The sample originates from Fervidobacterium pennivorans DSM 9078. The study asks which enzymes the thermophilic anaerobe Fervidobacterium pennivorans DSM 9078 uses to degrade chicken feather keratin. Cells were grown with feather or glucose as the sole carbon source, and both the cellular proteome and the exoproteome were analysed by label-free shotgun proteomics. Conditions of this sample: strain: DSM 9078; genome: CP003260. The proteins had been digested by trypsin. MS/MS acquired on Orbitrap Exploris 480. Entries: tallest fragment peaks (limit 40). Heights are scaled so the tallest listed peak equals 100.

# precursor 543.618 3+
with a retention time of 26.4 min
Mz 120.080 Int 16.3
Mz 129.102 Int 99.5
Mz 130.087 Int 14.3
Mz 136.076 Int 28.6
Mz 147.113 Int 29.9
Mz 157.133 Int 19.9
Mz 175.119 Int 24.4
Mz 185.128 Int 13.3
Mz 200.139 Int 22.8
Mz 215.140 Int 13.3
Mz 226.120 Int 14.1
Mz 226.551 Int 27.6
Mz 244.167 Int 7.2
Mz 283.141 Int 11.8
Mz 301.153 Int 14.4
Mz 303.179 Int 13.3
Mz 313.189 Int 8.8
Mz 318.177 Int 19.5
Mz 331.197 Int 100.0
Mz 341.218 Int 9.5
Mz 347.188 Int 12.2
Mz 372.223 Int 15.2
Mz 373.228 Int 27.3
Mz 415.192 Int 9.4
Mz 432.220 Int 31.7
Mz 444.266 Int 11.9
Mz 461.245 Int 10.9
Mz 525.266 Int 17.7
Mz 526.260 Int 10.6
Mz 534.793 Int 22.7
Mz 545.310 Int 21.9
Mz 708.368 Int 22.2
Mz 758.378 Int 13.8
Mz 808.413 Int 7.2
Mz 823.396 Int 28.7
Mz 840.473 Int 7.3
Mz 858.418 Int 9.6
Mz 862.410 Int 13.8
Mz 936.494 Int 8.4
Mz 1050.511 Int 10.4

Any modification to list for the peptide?
Negative.

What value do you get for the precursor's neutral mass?
1627.832 Da = 3 × (m/z − 1.00728).

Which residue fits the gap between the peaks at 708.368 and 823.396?
The spacing comes out at 115.028. That corresponds to aspartate (D), residue mass 115.027.

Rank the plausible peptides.
IAKEHNIDYIEAGR [very high, 99%]

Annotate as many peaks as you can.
{"136.076": "Y immonium", "157.133": "a2+", "175.119": "y1+", "185.128": "b2+", "303.179": "y3+", "347.188": "b6++", "415.192": "y4-NH3+", "432.220": "y4+", "461.245": "b8++", "545.310": "y5+", "708.368": "y6+", "758.378": "y13++", "823.396": "y7+", "1050.511": "y9+"}